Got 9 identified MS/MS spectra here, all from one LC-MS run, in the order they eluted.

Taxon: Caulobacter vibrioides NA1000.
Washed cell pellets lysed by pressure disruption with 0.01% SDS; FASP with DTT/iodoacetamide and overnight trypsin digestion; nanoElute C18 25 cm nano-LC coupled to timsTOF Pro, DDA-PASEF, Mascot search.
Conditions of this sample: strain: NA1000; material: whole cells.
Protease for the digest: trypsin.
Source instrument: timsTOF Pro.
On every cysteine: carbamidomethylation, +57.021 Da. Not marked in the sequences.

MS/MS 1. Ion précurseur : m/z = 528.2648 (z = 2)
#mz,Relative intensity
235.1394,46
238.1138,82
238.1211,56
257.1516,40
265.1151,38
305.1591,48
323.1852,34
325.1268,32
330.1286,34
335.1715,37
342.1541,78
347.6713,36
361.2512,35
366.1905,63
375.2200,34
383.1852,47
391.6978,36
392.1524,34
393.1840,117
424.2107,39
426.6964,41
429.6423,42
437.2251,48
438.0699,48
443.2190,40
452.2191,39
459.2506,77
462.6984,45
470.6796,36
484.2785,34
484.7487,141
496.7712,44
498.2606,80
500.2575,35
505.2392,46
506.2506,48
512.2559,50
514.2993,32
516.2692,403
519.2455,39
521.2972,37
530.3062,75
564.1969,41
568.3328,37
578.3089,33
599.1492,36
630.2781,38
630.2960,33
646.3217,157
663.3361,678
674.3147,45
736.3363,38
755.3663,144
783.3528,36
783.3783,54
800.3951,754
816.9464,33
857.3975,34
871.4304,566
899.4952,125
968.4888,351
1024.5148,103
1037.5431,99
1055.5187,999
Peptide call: SPAHFGHFR (prob. 99%)
Formula: C49H66N16O11 | Calculated mass: 1054.5097 Da | Explained intensity: 66% | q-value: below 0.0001 | Measured neutral mass: 1054.515 Da
Labelled peaks: 238.12 -> b3-H2O; 305.16 -> y2-NH3; 342.15 -> HFG internal; 393.18 -> b4; 459.25 -> y3; 484.75 -> y8(2+); 498.26 -> y4-H2O; 516.27 -> y4; 646.32 -> y5-NH3; 663.34 -> y5; 783.38 -> y6-NH3; 800.40 -> y6; 871.43 -> y7; 968.49 -> y8; 1055.52 -> parent

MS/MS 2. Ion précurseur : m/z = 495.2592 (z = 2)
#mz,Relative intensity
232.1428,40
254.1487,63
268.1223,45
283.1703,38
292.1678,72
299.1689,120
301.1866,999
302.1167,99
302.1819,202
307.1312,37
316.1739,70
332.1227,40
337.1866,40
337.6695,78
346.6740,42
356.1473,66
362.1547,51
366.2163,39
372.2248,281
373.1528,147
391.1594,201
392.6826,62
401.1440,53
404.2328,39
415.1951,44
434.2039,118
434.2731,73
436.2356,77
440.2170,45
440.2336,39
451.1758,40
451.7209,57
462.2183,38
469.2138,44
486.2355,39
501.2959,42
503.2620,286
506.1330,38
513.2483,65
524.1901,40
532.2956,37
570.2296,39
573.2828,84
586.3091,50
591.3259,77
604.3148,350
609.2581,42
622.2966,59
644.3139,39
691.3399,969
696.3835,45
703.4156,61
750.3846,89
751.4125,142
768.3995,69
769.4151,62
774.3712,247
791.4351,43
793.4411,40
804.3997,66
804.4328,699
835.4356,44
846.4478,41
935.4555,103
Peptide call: GQLSTMAPGK (prob. 99%)
Formula: C41H72N12O14S | Calculated mass: 988.5012 Da | Explained intensity: 51% | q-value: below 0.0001 | Measured neutral mass: 988.504 Da
Labelled peaks: 299.17 -> b3; 301.19 -> y3; 372.22 -> y4; 486.24 -> y5-NH3; 503.26 -> y5; 586.31 -> y6-H2O; 604.31 -> y6; 691.34 -> y7; 804.43 -> y8

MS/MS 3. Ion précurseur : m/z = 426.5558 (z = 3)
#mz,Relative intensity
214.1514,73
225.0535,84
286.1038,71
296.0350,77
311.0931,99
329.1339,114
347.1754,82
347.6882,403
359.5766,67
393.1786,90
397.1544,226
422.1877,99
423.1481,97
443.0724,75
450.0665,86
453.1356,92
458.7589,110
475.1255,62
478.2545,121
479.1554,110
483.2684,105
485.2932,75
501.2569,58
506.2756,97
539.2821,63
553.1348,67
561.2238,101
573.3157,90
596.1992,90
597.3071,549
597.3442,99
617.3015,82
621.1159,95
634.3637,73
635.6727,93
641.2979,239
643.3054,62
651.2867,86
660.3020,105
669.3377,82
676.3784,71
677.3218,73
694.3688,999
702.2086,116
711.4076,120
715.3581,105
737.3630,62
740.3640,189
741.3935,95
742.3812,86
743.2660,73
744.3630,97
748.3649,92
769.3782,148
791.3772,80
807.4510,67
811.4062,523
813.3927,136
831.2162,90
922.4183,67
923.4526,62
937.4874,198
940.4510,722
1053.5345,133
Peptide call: GGQVELPGEHVR (prob. 85%)
Formula: C54H88N18O18 | Calculated mass: 1276.6524 Da | Explained intensity: 24% | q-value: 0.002 | Measured neutral mass: 1276.646 Da
Labelled peaks: 347.69 -> y6(2+); 573.32 -> y10-H2O(2+); 597.31 -> y5; 694.37 -> y6; 807.45 -> y7

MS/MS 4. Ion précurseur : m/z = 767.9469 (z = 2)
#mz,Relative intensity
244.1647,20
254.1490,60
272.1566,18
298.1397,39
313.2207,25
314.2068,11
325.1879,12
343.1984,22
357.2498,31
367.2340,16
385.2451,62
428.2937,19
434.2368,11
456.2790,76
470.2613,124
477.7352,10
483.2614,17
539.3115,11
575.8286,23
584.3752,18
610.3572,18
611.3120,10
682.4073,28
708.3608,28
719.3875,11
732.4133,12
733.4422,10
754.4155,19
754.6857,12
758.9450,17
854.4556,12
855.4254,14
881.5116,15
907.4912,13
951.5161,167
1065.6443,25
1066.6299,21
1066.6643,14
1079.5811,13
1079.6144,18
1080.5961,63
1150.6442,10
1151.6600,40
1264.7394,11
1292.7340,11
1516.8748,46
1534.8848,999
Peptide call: ATVIAKPEAIAPEPK (prob. 99%)
Formula: C70H119N17O21 | Calculated mass: 1533.8766 Da | Explained intensity: 79% | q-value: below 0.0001 | Measured neutral mass: 1533.879 Da
Labelled peaks: 244.16 -> y2; 254.15 -> b3-H2O; 272.16 -> b3; 298.14 -> PEA internal; 313.22 -> IAK internal; 314.21 -> TVI internal; 357.25 -> a4; 367.23 -> b4-H2O; 385.25 -> b4; 456.28 -> b5; 470.26 -> y4; 575.83 -> y11(2+); 584.38 -> b6; 732.41 -> y14(2+); 758.95 -> parent-H2O(2+); 854.46 -> y8; 881.51 -> b9; 951.52 -> y9; 1065.64 -> b11; 1079.61 -> y10; 1150.64 -> y11; 1534.88 -> parent

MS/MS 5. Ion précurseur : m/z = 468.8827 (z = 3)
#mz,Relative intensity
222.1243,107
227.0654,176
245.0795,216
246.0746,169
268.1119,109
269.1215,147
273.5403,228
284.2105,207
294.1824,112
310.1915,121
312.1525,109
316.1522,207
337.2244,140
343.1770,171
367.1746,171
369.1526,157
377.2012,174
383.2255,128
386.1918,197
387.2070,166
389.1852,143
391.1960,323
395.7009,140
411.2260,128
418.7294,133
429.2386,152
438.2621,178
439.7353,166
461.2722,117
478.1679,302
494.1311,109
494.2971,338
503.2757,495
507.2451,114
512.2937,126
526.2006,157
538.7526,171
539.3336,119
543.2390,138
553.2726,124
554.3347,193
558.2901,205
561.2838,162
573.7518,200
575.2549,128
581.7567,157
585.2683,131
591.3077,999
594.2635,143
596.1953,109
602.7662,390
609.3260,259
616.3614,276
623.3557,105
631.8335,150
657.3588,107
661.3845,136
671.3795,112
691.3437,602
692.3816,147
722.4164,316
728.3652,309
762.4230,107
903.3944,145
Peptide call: SLEDMTHSLSER (prob. 90%)
Formula: C56H93N17O23S | Calculated mass: 1403.6351 Da | Explained intensity: 18% | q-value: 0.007 | Measured neutral mass: 1403.626 Da
Labelled peaks: 312.15 -> b3-H2O; 391.20 -> y3; 591.31 -> y5; 594.26 -> y10-NH3(2+); 602.77 -> y10(2+); 728.37 -> y6

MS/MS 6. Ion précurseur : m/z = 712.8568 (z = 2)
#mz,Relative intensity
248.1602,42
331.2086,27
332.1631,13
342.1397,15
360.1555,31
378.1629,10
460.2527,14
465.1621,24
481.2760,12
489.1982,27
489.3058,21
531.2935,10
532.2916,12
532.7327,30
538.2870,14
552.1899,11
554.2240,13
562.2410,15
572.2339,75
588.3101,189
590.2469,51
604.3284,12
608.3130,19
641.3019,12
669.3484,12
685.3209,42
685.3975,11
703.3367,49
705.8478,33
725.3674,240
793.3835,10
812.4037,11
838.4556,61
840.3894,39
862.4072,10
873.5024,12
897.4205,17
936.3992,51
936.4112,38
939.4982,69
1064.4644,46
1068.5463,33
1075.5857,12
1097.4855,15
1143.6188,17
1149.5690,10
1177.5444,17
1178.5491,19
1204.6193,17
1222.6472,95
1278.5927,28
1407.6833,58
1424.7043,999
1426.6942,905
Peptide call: SDFDSLRDQITK (prob. 90%)
Formula: C60H97N17O23 | Calculated mass: 1423.6943 Da | Explained intensity: 39% | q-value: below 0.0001 | Measured neutral mass: 1423.699 Da
Labelled peaks: 248.16 -> y2; 465.16 -> b4; 489.31 -> y4; 532.73 -> b9(2+); 538.29 -> y9(2+); 552.19 -> b5; 604.33 -> y5; 669.35 -> y11(2+); 873.50 -> y7; 936.41 -> b8; 1064.46 -> b9; 1075.59 -> y9; 1177.54 -> b10; 1178.55 -> b10 isotope; 1204.62 -> y10-H2O; 1222.65 -> y10; 1278.59 -> b11; 1424.70 -> parent

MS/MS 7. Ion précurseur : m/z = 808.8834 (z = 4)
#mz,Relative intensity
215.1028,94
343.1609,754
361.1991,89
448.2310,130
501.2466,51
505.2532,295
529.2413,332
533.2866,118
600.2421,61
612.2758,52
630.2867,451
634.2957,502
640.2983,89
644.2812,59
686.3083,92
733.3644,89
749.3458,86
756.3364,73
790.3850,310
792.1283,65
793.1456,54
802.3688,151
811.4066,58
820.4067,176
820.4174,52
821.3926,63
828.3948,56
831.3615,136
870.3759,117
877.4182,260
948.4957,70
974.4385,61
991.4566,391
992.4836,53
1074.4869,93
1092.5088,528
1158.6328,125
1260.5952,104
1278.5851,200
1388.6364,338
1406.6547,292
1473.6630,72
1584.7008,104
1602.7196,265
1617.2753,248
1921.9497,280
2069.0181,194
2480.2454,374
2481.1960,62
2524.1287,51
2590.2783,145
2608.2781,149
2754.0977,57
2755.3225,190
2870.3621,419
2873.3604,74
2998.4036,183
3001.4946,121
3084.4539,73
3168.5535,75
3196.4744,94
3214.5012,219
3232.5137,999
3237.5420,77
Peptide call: FSQDM[Oxidation]QPTNVFGGKDGYGEPIKTADGGIMR (prob. 90%)
Formula: C139H214N38O47S2 | Calculated mass: 3231.4965 Da | Explained intensity: 36% | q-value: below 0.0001 | Measured neutral mass: 3231.504 Da
Labelled peaks: 343.16 -> DGGI internal; 533.29 -> y5; 820.41 -> y8; 948.50 -> y9; 1158.63 -> y11; 1921.95 -> y19; 2069.02 -> y20; 2480.25 -> y24; 2590.28 -> y25-H2O; 2608.28 -> y25; 2755.32 -> y26; 2870.36 -> y27; 2998.40 -> y28; 3232.51 -> parent

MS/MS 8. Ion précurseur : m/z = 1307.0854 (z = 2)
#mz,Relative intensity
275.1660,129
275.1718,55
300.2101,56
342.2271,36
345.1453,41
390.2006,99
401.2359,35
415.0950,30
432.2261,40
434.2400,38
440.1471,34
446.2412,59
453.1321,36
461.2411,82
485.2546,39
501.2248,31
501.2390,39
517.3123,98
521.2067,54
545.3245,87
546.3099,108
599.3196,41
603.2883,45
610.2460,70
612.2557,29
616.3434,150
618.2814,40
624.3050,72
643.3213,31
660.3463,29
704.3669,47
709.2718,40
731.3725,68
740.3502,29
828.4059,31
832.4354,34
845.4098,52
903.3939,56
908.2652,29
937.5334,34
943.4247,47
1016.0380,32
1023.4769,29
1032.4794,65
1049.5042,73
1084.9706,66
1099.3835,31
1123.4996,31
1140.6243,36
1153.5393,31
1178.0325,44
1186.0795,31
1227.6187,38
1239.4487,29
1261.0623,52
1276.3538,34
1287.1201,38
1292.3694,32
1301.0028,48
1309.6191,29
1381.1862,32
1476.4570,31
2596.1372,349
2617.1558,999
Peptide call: IGFQVADNGFSQYDEGFNYADAGK (prob. 90%)
Formula: C117H161N29O40 | Calculated mass: 2612.1456 Da | Explained intensity: 19% | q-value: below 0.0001 | Measured neutral mass: 2612.156 Da
Labelled peaks: 275.17 -> y3; 390.20 -> y4; 446.24 -> b4; 461.24 -> y5; 599.32 -> b6-NH3; 616.34 -> b6; 624.31 -> y6; 731.37 -> b7; 845.41 -> b8; 1032.48 -> b10-NH3; 1049.50 -> b10

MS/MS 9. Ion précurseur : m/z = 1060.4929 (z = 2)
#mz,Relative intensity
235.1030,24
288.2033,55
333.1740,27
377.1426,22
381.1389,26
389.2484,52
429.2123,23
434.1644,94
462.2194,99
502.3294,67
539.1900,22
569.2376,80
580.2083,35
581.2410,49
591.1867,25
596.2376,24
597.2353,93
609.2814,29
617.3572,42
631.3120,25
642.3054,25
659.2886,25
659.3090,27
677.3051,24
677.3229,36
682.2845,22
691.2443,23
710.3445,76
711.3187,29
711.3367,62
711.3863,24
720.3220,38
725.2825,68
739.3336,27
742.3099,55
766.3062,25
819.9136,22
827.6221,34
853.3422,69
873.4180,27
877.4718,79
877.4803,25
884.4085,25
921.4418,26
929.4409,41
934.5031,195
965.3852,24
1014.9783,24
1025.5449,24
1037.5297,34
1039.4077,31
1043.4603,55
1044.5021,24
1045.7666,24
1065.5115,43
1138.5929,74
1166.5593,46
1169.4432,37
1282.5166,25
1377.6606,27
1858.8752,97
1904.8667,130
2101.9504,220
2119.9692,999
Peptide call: DFNGYQQEGFGPYDLTIR (prob. 99%)
Formula: C96H134N24O31 | Calculated mass: 2118.9647 Da | Explained intensity: 51% | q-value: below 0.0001 | Measured neutral mass: 2118.971 Da
Labelled peaks: 288.20 -> y2; 377.14 -> b3; 389.25 -> y3; 434.16 -> b4; 502.33 -> y4; 580.21 -> b5-NH3; 597.24 -> b5; 617.36 -> y5; 725.28 -> b6; 853.34 -> b7; 877.48 -> y7; 929.44 -> y16(2+); 934.50 -> y8; 1039.41 -> b9; 1138.59 -> y10; 1169.44 -> b10-NH3; 1377.66 -> y12-H2O; 2119.97 -> parent